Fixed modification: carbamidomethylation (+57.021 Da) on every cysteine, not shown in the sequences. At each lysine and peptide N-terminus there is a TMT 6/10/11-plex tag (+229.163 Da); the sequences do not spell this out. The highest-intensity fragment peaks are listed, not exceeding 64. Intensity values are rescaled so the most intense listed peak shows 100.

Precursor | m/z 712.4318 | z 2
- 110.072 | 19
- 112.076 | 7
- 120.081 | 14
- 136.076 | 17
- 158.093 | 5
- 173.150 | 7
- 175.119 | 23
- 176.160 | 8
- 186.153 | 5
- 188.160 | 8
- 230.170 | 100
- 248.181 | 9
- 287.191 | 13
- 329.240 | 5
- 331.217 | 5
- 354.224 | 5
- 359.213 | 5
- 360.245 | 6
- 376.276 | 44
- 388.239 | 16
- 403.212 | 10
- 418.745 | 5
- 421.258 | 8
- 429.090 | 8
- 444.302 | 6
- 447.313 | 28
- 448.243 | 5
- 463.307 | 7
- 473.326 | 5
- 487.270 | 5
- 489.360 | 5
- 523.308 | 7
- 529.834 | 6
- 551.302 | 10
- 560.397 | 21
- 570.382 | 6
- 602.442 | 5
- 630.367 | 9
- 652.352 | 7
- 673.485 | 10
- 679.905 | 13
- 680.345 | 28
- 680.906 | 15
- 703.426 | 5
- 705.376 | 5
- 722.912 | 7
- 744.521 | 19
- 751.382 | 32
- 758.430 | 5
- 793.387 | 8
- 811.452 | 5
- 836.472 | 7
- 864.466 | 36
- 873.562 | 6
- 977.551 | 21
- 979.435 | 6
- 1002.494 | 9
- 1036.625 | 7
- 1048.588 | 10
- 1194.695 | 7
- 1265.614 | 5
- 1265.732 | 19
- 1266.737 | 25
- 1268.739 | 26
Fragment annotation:
230.170: intact tag
376.276: y_1
864.466: b_6
751.382: b_5
680.345: b_4
447.313: y_2
560.397: y_3
977.551: b_7
744.521: y_5
136.076: Imm-Y
388.239: b_2
287.191: b_1
551.302: b_3
673.485: y_4
1048.588: b_8
523.308: a_3
1036.625: y_7
836.472: a_6
652.352: a_4
873.562: y_6
360.245: a_2
703.426: parent-H2O++
Peptide: GTYEALLAK
P(correct): 99%
Molecular formula: C60[13C]8H112N12[15N]2O18
Monoisotopic mass: 1422.8488 Da
Mass error: +0.2 ppm
Share of listed intensity explained: 55%
Bond coverage: 8 of 8
Observed mass: 1422.849 Da
Residues the ladder does not order: none

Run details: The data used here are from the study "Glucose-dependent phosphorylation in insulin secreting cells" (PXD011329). Organism: Rattus norvegicus. Sample conditions: strain: INS-1E; material: cell lysate; medium: Krebs-Ringer bicarbonate HEPES buffer; multiplexed conditions: high glucose 16.7 mM and low glucose 2.5 mM at 5, 30 and 60 min. Proteins were cut into peptides with trypsin. Mass spectrometer: LTQ Orbitrap Elite.